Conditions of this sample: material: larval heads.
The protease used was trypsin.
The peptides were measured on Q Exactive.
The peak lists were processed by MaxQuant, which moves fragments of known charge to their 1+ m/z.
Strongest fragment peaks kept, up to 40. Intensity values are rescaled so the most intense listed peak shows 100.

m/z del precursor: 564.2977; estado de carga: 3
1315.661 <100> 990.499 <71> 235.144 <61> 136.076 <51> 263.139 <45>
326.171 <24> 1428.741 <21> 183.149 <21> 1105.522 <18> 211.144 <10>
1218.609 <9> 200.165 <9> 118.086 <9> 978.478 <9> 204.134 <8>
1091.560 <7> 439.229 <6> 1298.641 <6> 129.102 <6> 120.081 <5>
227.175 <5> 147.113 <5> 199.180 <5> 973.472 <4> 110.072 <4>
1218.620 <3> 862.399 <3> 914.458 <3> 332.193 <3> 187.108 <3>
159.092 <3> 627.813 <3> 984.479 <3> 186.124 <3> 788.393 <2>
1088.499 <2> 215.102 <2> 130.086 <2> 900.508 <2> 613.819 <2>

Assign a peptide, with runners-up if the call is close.
- YVIPLDPFREEQGK (99%)

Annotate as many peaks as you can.
y(11) = 1315.66 | y(8) = 990.50 | a(2) = 235.14 | imm. Y = 136.08 | b(2) = 263.14 | internal-PLD = 326.17 | y(12) = 1428.74 | internal-IP-CO = 183.15 | y(9) = 1105.52 | internal-IP = 211.14 | y(10) = 1218.61 | y(2) = 204.13 | y(11)+++ = 439.23 | y(11)-NH3 = 1298.64 | y(1)-H2O = 129.10 | imm. F = 120.08 | y(1) = 147.11 | y(8)-NH3 = 973.47 | y(3) = 332.19 | y(2)-NH3 = 187.11 | y(2)-H2O = 186.12 | y(9)-NH3 = 1088.50 | y(1)-NH3 = 130.09